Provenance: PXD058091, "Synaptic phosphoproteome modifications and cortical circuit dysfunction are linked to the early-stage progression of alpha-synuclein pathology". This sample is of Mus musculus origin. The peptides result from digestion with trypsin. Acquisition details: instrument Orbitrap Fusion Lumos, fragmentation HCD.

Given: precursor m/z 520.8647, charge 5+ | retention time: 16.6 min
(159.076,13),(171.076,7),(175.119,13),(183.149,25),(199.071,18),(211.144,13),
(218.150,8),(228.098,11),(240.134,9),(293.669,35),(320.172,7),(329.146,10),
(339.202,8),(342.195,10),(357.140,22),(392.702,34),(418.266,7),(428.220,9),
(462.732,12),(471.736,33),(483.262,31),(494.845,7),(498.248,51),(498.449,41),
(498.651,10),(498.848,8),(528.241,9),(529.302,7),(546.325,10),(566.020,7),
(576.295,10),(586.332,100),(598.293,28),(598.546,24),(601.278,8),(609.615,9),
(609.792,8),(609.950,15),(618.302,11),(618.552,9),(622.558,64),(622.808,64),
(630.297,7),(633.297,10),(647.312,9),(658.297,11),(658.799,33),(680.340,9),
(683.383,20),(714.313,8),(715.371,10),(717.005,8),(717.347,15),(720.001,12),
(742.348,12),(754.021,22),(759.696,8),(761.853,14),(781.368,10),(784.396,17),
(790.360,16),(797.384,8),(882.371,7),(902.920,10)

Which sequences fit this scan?
LPLQC(+57.02)KDEKEHAADGPQHQSLAK (near certain, 99%)

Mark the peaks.
218.150 -> y2 | 418.266 -> y4 | 546.325 -> y5 | 683.383 -> y6 | 342.195 -> y6++ | 483.262 -> y9++ | 576.295 -> y11++ | 680.340 -> y13++ | 717.005 -> y19+++ | 759.696 -> y20+++ | 797.384 -> y21+++ | 498.248 -> y22^5 | 211.144 -> b2 | 428.220 -> b7++ | 529.302 -> y5-NH3 | 183.149 -> a2 | 498.449 -> y22^5 13C | 498.651 -> y22^5 13C2 | 498.848 -> y22^5 13C3